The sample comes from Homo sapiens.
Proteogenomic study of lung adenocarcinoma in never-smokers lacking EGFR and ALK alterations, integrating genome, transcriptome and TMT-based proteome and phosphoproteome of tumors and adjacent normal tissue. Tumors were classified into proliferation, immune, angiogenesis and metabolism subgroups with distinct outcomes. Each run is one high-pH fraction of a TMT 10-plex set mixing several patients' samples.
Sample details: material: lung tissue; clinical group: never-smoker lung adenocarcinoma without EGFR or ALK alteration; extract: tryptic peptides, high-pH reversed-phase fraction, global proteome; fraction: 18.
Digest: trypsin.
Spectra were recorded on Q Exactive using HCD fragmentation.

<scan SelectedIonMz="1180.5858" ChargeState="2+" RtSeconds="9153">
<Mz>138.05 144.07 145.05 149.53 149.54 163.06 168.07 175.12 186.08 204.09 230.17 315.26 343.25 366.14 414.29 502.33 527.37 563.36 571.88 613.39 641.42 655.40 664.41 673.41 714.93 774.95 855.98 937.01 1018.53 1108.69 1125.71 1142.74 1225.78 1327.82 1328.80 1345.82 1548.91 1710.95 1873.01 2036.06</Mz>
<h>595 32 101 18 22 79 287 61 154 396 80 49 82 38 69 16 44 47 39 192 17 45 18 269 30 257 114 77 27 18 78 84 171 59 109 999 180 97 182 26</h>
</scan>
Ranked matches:
1. (tmt)-LALN(HexNAc2Hex5)LTLR selected as M+1, strong, 90%
Chemical formula: C95[13C]4H172N15[15N]O48; Theoretical neutral mass: 2358.1614 Da; Protein match: Laminin subunit beta-2 (LAMB2, P55268); Position in protein: 1305-1312; Species: Homo sapiens; Measured neutral mass: 2359.157 Da (M+1 peak)
Peak assignments: Y1 = 1345.82, HexNAc fragment oxonium = 138.05, HexNAc oxonium = 204.09, HexNAc-2H2O oxonium = 168.07, Y1^2 = 673.41, Y2^2 = 774.95, Y4 = 1873.01, Y2 = 1548.91, HexNAc-H2O oxonium = 186.08, Y3^2 = 855.98, Y3 = 1710.95, Y0 = 1142.74, b1 = 343.25, cleaved tag = 230.17, Y4^2 = 937.01, b2 = 414.29, y1 = 175.12, a1 = 315.26, b3 = 527.37, Y0^2 = 571.88, HexHexNAc oxonium = 366.14, HexNAc fragment oxonium = 144.07, b4 = 641.42, y4 = 502.33